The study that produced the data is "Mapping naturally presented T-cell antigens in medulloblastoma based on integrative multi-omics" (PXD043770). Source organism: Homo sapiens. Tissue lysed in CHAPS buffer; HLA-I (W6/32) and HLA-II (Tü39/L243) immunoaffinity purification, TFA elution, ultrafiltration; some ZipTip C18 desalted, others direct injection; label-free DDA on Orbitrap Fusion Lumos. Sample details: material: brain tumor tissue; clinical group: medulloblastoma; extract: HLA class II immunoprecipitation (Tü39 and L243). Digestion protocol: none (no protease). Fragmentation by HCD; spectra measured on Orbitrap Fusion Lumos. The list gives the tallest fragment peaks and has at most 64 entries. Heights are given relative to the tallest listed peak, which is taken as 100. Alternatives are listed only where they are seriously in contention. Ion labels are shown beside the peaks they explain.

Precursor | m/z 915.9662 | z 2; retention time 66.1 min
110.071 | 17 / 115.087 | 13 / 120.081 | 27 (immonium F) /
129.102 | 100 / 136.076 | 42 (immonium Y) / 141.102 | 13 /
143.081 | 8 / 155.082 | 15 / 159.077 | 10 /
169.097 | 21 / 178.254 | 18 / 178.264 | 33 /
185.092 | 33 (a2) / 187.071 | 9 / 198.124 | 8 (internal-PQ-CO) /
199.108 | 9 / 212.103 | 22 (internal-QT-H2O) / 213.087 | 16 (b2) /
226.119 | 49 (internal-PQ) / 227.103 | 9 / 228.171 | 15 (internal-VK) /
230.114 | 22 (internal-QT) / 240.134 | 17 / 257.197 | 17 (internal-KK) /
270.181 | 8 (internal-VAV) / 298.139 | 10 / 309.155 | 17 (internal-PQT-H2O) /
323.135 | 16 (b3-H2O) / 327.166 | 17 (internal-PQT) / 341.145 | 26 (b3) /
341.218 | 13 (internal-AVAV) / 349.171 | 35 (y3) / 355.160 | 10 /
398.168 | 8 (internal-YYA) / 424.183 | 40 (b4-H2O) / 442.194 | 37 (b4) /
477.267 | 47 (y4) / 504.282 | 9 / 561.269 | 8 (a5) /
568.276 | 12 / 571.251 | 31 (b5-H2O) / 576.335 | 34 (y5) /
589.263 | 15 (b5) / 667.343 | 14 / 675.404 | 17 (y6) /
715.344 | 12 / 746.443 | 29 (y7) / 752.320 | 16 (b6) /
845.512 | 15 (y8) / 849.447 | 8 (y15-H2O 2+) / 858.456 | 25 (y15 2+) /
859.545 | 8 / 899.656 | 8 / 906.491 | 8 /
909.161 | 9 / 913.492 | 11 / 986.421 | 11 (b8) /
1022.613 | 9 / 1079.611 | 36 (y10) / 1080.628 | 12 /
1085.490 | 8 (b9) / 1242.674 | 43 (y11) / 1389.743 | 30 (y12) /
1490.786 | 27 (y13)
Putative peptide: DPQTFYYAVAVVKKDS (very high)
PTMs: none | Chemical formula: C85H127N19O26 | Calculated mass: 1829.9200 Da | Precursor mass error: -1.2 ppm | Share of listed intensity explained: 67% | Protein match: Serotransferrin (TF, P02787) | Residues: 109-124 | Observed mass: 1829.918 Da | Stretches of unproven order: Y7-A8, K14-S16